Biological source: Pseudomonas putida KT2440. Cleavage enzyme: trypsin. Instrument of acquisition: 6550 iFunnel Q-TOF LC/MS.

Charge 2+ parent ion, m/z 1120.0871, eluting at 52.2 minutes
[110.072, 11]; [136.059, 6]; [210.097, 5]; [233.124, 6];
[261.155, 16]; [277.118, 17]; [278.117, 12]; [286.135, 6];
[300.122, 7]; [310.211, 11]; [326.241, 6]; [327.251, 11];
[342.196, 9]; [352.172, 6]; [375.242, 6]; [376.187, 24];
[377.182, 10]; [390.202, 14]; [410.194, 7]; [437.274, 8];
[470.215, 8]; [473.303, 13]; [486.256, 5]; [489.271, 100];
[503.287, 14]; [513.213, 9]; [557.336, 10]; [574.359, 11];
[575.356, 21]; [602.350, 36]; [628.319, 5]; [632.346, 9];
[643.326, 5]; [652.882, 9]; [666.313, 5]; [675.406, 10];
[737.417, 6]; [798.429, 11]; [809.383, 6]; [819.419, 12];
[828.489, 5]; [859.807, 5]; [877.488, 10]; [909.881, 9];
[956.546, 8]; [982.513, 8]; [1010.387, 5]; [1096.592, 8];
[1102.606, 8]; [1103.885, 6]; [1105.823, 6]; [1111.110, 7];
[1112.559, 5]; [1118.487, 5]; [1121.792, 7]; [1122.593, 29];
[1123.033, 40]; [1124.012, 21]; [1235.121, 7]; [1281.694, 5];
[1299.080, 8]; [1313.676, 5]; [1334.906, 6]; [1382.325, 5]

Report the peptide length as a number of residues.
Residues: 21.

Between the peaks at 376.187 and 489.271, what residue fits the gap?
The distance between the peaks is 113.084, which fits the residue mass of leucine or isoleucine (L/I), 113.084.

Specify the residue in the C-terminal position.
Lysine [K].

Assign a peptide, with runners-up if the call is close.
{"FEVLIPSDGSVISGYTTVINK": 0.99}

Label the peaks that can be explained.
261.155 -> y2, 277.118 -> b2, 326.241 -> int. VLI, 376.187 -> b3, 473.303 -> y4, 489.271 -> b4, 557.336 -> y5-NH3, 574.359 -> y5, 602.350 -> b5, 632.346 -> y12-H2O²⁺, 675.406 -> y6, 819.419 -> y16²⁺, 877.488 -> y8-H2O, 982.513 -> y9, 1111.110 -> precursor-H2O²⁺, 1281.694 -> y12

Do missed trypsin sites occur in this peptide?
Missed sites: 0.

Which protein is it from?
ABC transporter, periplasmic binding protein (PP_1726, Q88M48), residues 249 to 269.